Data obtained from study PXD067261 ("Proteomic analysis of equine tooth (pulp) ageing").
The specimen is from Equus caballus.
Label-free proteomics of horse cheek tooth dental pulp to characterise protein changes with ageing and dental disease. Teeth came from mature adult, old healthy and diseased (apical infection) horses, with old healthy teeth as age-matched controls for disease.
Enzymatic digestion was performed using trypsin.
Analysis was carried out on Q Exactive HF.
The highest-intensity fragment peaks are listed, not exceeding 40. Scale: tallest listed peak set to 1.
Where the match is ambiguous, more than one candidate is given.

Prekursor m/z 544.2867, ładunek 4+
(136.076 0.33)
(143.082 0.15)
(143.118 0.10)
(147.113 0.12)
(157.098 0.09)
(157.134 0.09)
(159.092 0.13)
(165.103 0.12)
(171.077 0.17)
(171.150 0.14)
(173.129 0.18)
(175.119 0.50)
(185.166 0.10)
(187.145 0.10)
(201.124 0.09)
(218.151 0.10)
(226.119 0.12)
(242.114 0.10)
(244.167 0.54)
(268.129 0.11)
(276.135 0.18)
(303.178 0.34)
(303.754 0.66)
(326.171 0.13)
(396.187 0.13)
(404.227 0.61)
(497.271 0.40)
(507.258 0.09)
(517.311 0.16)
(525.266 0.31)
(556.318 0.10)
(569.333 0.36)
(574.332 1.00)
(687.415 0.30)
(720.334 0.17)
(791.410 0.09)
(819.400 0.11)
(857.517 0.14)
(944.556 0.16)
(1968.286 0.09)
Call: no peptide assigned